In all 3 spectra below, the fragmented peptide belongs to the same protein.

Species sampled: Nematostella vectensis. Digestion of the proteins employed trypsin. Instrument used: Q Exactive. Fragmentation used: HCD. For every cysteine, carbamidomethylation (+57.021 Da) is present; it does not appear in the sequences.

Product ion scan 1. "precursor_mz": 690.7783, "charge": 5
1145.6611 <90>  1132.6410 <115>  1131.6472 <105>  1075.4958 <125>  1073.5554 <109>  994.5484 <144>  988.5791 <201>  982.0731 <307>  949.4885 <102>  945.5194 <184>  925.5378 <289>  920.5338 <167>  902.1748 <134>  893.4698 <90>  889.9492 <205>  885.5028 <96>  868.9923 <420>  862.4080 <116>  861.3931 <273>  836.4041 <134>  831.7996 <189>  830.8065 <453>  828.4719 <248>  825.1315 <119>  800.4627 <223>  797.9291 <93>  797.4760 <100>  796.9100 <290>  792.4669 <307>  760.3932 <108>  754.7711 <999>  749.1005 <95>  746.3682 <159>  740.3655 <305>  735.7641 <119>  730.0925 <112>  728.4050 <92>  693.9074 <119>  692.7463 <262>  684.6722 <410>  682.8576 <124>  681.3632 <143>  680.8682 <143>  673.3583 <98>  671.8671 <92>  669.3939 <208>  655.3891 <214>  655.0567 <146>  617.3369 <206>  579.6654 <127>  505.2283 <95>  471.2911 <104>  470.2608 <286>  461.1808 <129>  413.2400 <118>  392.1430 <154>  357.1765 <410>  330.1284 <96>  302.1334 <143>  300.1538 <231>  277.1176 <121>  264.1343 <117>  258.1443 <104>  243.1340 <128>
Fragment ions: 754.7711 (y21+++), 830.8065 (y23+++), 868.9923 (y16++), 357.1765 (b3), 982.0731 (y18++), 792.4669 (y22+++), 925.5378 (y17++), 470.2608 (b4), 861.3931 (b7), 692.7463 (y19+++), 300.1538 (int. LGE), 800.4627 (y15++), 655.3891 (y18+++ M+1), 669.3939 (y6), 617.3369 (b5), 746.3682 (b6), 392.1430 (int. FED), 655.0567 (y18+++), 902.1748 (y25+++), 243.1340 (int. IE), 579.6654 (y16+++), 1075.4958 (b9), 277.1176 (int. FE), 735.7641 (y20+++), 693.9074 (y13++), 413.2400 (int. LGEI), 1131.6472 (y21++), 471.2911 (y4), 258.1443 (y2-NH3), 797.4760 (y7), 330.1284 (int. DVD), 505.2283 (int. LFED), 1145.6611 (y10)
Ranked matches: {"NIELFEDVDLGEILLHNVGLAGYKKPTPVQK": "99%"}

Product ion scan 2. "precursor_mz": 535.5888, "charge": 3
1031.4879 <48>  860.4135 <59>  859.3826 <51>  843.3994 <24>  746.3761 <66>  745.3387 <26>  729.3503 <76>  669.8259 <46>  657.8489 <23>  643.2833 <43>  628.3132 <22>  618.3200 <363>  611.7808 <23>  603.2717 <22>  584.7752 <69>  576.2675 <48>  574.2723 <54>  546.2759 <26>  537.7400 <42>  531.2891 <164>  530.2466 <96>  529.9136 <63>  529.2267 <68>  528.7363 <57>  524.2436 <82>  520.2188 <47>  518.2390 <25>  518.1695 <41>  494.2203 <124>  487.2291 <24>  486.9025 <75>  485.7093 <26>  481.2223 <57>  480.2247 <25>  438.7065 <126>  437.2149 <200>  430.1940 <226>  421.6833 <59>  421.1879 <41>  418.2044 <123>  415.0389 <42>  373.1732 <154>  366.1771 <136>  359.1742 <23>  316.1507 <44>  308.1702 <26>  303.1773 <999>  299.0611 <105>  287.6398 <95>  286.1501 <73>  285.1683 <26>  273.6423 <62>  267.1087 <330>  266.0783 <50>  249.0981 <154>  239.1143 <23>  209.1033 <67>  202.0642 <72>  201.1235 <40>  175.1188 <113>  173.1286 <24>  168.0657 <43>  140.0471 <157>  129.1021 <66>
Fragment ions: 303.1773 (y2), 618.3200 (y5), 267.1087 (b2), 430.1940 (b8++), 437.2149 (b4), 531.2891 (y4), 249.0981 (b2-H2O), 373.1732 (b7++), 366.1771 (b3), 494.2203 (b9++), 418.2044 (y3), 175.1188 (y1), 530.2466 (precursor-NH3+++ M+1), 287.6398 (b5++), 729.3503 (y6-NH3), 286.1501 (y2-NH3), 584.7752 (y10++), 529.2267 (b10-NH3++), 209.1033 (int. AH), 746.3761 (y6), 529.9136 (precursor-NH3+++), 860.4135 (y7), 421.6833 (b8-NH3++), 528.7363 (b10-H2O++), 574.2723 (b5), 859.3826 (b8), 576.2675 (y10-NH3++), 1031.4879 (y9), 669.8259 (y12++), 316.1507 (b6++), 643.2833 (b12-NH3++), 537.7400 (b10++), 421.1879 (b8-H2O++), 201.1235 (int. SL), 745.3387 (b7), 285.1683 (y2-H2O), 546.2759 (a5), 308.1702 (int. HVA), 485.7093 (b9-NH3++), 843.3994 (y7-NH3), 173.1286 (int. SL-CO), 611.7808 (y11-NH3++), 239.1143 (a2)
Ranked matches: {"(+42.01)-SHVAHGNNQSLDQR": "99%"}

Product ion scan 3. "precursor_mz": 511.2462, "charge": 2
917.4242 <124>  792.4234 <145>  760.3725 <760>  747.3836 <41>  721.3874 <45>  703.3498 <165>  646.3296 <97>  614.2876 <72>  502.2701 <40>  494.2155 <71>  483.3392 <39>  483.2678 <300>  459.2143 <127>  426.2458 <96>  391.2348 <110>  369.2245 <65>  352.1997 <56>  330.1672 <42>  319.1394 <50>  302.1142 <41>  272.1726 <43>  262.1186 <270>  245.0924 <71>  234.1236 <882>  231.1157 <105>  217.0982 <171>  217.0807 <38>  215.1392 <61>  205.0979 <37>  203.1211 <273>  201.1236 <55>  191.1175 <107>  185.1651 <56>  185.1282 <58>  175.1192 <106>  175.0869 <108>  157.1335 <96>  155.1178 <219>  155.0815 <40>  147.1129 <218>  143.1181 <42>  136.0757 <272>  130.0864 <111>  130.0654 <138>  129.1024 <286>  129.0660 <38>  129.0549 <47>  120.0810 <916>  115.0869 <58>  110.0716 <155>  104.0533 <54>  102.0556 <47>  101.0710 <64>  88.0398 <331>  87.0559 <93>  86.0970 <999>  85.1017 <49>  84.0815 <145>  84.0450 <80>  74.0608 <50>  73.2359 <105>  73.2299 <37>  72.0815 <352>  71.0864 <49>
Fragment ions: 120.0810 (F immonium), 234.1236 (a2), 760.3725 (y8), 483.2678 (y5), 136.0757 (Y immonium), 262.1186 (b2), 703.3498 (y7), 175.1192 (y1), 646.3296 (y6), 426.2458 (y4), 87.0559 (a1), 245.0924 (b2-NH3), 369.2245 (y3), 352.1997 (y3-NH3), 319.1394 (b3), 272.1726 (y2), 302.1142 (b3-NH3), 155.0815 (int. GP), 205.0979 (int. FG)
Ranked matches: {"NFGGYGGPPR": "99%"}

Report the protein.
RNA helicase (NEMVEDRAFT_v1g235676, A7SM49).

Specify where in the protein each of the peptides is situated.
SHVAHGNNQSLDQR (2-15), NFGGYGGPPR (62-71), NIELFEDVDLGEILLHNVGLAGYKKPTPVQK (190-220).

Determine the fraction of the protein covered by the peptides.
The peptides include 55 of the 669 residues of the protein (8%).